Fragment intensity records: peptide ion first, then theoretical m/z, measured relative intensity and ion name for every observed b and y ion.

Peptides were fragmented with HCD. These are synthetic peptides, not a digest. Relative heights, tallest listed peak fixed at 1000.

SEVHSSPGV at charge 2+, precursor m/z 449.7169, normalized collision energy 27
118.086; 440 y1
175.108; 80 y2
217.082; 150 b2
272.160; 740 y3
314.140; 50 b6 2+
359.193; 30 y4
362.667; 80 b7 2+
391.177; 120 b8 2+
453.209; 190 b4
540.241; 160 b5
583.283; 40 y6
627.273; 690 b6
682.352; 190 y7
724.326; 30 b7
781.348; 1000 b8
811.394; 20 y8

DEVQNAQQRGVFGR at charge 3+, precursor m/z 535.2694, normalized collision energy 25
245.077; 480 b2
344.145; 100 b3
346.204; 20 y6 2+
379.209; 20 y3
410.233; 40 y7 2+
472.204; 20 b4
474.262; 110 y8 2+
509.781; 160 y9 2+
566.802; 570 y10 2+
630.831; 1000 y11 2+
657.284; 10 b6
680.366; 610 y12 2+

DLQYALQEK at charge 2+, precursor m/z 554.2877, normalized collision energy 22
147.113; 40 y1
229.118; 370 b2
276.155; 80 y2
357.177; 380 b3
404.214; 150 y3
440.232; 460 y7 2+
496.774; 40 y8 2+
517.298; 210 y4
520.240; 110 b4
588.335; 370 y5
591.277; 110 b5
704.361; 60 b6
751.398; 1000 y6
832.420; 20 b7
879.457; 500 y7
961.463; 20 b8

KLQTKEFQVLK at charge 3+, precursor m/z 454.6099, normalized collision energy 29
147.113; 1000 y1
242.186; 158 b2
244.166; 79 y4 2+
260.197; 421 y2
359.265; 105 y3
364.719; 105 b6 2+
370.245; 132 b3
438.253; 158 b7 2+
471.293; 158 b4
487.324; 132 y4
496.792; 105 y8 2+
502.282; 79 b8 2+
551.816; 579 b9 2+
560.822; 211 y9 2+
599.388; 53 b5
608.358; 158 b10 2+
617.364; 869 y10 2+
634.392; 316 y5
728.430; 53 b6
763.435; 342 y6
891.530; 79 y7
992.578; 184 y8
1003.557; 79 b8